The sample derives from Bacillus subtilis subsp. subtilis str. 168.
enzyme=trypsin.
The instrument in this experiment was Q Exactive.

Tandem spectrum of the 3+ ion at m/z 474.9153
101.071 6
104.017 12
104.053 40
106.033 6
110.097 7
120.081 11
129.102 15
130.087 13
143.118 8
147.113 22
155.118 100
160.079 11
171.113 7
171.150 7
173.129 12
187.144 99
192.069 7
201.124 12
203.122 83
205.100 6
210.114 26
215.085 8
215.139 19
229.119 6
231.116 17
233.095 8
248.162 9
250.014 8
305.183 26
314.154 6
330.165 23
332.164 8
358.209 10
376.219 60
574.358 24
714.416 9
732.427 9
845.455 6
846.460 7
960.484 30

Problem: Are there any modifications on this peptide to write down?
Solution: No, none to report.

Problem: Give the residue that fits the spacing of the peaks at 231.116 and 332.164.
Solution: Observed 101.048, residue mass 101.048, matched to threonine (T).

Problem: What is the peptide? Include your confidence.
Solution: VMTLDMGTVVAGTK (firm)

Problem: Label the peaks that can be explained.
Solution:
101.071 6 unknown
104.017 12 unknown
104.053 40 imm(M)
106.033 6 unknown
110.097 7 unknown
120.081 11 unknown
129.102 15 y1-H2O
130.087 13 y1-NH3
143.118 8 int. VA-CO
147.113 22 y1
155.118 100 unknown
160.079 11 unknown
171.113 7 int. VA
171.150 7 unknown
173.129 12 int. TV-CO
187.144 99 int. TL-CO
192.069 7 unknown
201.124 12 int. TV
203.122 83 a2
205.100 6 int. MT-CO
210.114 26 unknown
215.085 8 int. MT-H2O
215.139 19 int. TL
229.119 6 int. LD
231.116 17 b2
233.095 8 int. MT
248.162 9 y2
250.014 8 unknown
305.183 26 y3
314.154 6 b3-H2O
330.165 23 int. TLD
332.164 8 b3
358.209 10 y4-H2O
376.219 60 y4
574.358 24 y6
714.416 9 y8-H2O
732.427 9 y8
845.455 6 y9-H2O
846.460 7 unknown
960.484 30 y10-H2O

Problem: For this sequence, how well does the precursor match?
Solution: The mass error is -1.2 ppm, as the calculated m/z is 474.9159.

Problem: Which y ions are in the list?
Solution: y1, y2, y3, y4, y6 and y8.

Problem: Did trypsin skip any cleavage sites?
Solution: There are none.